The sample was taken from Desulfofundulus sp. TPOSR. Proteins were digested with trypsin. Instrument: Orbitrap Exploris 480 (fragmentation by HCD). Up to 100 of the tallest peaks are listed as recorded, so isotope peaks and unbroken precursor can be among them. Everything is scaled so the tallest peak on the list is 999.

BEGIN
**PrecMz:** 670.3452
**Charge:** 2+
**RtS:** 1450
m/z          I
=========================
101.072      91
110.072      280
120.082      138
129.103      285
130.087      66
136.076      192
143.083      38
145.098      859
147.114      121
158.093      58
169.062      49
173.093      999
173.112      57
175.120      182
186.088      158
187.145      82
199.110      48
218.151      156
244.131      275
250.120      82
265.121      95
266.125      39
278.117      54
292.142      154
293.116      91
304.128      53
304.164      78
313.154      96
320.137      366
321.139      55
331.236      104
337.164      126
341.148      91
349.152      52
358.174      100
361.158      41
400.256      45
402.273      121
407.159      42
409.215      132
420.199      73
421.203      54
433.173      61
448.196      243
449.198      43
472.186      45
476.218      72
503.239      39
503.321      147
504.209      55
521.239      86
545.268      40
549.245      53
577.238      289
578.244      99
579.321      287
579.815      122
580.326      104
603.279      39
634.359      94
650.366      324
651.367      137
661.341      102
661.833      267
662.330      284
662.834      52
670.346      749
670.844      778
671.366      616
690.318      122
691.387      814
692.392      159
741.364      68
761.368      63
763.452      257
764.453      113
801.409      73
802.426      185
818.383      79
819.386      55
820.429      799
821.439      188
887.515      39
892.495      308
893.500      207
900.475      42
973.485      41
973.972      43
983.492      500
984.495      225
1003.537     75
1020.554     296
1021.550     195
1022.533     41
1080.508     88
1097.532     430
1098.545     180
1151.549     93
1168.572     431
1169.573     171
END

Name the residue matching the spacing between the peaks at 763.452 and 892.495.
Delta = 129.043; match: glutamate (E) (residue mass 129.043).

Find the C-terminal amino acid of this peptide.
It is arginine (R).

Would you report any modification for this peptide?
Yes, record cyclisation to pyroglutamate on the N-terminus.

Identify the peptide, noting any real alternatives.
(pyro)-QAHQELAGIYAR
Est. probability: 99%

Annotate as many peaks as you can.
imm. Q = 101.07; imm. H = 110.07; imm. Y = 136.08; y1-NH3 = 158.09; y1 = 175.12; a3 = 292.14; b3 = 320.14; b3 isotope = 321.14; internal AHQ = 337.16; y3 = 409.22; a4 = 420.20; b4 = 448.20; b4 isotope = 449.20; a5 = 549.25; b5 = 577.24; b5 isotope = 578.24; y5 = 579.32; y5 isotope = 580.33; y6 = 650.37; y6 isotope = 651.37; p-H2O++ = 661.34; p-NH3++ = 661.83; a6 = 662.33; p++ = 670.35; p++ isotope = 670.84; b6 = 690.32; b7 = 761.37; y7 = 763.45; y7 isotope = 764.45; b8 = 818.38; b8 isotope = 819.39; y8 = 892.50; y8 isotope = 893.50; y9-NH3 = 1003.54; y9 = 1020.55; y9 isotope = 1021.55